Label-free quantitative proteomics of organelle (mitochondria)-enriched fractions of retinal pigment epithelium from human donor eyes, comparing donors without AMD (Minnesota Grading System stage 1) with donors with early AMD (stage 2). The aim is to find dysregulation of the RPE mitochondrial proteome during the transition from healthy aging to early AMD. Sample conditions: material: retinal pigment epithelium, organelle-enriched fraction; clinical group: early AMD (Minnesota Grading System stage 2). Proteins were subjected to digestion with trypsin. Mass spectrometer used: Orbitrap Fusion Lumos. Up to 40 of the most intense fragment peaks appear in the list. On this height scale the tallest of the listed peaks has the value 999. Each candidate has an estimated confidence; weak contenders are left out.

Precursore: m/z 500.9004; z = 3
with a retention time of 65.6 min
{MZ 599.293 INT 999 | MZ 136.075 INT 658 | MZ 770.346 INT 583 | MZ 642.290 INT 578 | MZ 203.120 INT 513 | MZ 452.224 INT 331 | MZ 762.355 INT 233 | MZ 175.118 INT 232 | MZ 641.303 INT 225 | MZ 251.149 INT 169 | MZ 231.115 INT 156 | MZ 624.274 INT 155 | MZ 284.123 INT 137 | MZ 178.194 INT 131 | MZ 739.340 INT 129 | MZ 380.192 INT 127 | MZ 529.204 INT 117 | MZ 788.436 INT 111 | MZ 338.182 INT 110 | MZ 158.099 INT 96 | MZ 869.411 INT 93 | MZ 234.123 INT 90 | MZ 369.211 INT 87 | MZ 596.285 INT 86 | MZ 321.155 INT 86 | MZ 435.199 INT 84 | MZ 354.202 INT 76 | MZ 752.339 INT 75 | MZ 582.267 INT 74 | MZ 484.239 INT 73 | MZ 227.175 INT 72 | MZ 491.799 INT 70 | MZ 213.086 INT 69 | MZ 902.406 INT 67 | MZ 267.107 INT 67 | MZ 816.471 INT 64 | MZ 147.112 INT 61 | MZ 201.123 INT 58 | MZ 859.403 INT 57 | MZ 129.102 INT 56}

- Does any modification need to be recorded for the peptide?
  No reportable modification.

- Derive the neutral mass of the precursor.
  The value is 1499.679 Da, the product of (m/z − 1.00728) and 3.

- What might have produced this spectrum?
  IHEFDPYFNYR
Confidence: 0.99

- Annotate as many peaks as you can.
  136.075 Imm-Y, 175.118 y1, 213.086 DP internal, 251.149 b2, 267.107 HE internal, 321.155 y2-NH3, 338.182 y2, 380.192 b3, 435.199 y3-NH3, 452.224 y3, 529.204 HEFD internal, 599.293 y4, 624.274 b5-H2O, 642.290 b5, 739.340 b6, 762.355 y5, 859.403 y6, 902.406 b7

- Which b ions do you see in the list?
  b2, b3, b5, b6 and b7.